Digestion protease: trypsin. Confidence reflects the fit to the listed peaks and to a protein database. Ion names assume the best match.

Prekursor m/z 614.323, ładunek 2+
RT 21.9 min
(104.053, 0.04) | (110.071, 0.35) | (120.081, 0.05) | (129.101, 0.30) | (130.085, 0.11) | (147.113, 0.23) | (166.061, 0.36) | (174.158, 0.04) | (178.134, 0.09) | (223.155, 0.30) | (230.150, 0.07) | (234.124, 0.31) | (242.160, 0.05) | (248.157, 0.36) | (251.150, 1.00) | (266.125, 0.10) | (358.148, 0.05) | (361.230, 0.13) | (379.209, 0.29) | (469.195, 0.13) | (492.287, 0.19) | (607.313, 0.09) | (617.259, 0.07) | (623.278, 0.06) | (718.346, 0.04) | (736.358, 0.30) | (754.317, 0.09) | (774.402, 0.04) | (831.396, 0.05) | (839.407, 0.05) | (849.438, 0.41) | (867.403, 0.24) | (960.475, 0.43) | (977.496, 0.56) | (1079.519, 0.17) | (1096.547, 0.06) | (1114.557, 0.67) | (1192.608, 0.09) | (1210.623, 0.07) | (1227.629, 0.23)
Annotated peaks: 104.053 = imm M, 110.071 = imm H, 129.101 = y1-H2O+, 130.085 = y1-NH3+, 147.113 = y1+, 223.155 = a2+, 230.150 = y2-H2O+, 248.157 = y2+, 251.150 = b2+, 266.125 = internal-HQ, 379.209 = b3+, 492.287 = b4+, 607.313 = y5+, 718.346 = b6-H2O+, 736.358 = b6+, 839.407 = a7+, 849.438 = y7+, 867.403 = b7+, 960.475 = y8-NH3+, 977.496 = y8+, 1096.547 = y9-H2O+, 1114.557 = y9+
Leading candidate: LHQLEDMLTK
Conf.: secure
Modified residues: none | Bond coverage: 9 of 9 | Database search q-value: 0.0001 | Neutral mass: 1226.631 Da | Residues the ladder does not order: none